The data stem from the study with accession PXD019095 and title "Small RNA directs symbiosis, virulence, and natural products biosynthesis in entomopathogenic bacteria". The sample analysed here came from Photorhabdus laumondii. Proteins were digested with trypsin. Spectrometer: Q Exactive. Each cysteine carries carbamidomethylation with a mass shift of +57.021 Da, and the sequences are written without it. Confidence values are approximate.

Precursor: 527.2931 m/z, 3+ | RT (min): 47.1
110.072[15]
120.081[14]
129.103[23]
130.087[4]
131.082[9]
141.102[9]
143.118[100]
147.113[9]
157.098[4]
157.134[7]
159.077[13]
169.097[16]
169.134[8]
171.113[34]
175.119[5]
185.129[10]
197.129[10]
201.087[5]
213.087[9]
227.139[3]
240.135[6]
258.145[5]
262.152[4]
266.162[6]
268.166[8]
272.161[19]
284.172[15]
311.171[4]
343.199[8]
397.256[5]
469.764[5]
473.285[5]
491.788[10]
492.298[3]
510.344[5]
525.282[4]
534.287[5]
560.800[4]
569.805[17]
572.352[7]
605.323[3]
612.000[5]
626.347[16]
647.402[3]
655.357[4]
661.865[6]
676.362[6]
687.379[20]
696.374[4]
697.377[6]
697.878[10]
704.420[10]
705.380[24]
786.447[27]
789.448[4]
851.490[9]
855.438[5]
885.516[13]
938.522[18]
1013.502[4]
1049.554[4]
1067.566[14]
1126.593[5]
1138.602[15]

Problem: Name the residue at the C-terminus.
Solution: Lysine (K).

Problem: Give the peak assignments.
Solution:
  110.072 imm(H)
  120.081 imm(F)
  129.103 y1-H2O
  130.087 y1-NH3
  131.082 int(SA-CO)
  143.118 a2
  147.113 y1
  157.134 int(AL-CO)
  159.077 int(SA)
  171.113 b2
  185.129 int(AL)
  201.087 int(AE)
  240.135 b3-H2O
  258.145 b3
  266.162 y2-H2O
  272.161 int(SAL)
  284.172 y2
  311.171 b4-H2O
  343.199 int(SALA)
  397.256 y3
  469.764 y8^2+
  510.344 y4
  525.282 y9-H2O^2+
  534.287 y9^2+
  560.800 y10-H2O^2+
  569.805 y10^2+
  626.347 y11^2+
  647.402 y5
  661.865 y12^2+
  696.374 y13-H2O^2+
  704.420 y6
  705.380 y13^2+
  851.490 y7
  938.522 y8
  1049.554 y9-H2O
  1067.566 y9
  1138.602 y10

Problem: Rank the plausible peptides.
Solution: AVSALAESFGHLIHK
Confidence in the match: 0.99

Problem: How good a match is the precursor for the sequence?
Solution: +3.6 ppm, based on a calculated m/z of 527.2912.

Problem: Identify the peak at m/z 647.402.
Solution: Peak m/z 647.402 -> y5: the last 5 residues (HLIHK), charge 1+.

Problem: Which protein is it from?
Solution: RES domain-containing protein (GPY51_05415, A0A6L9JKU7), residues 76 to 90.

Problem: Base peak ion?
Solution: m/z 143.118 is labelled a2, which refers to the first 2 residues (AV), charge 1+, minus CO.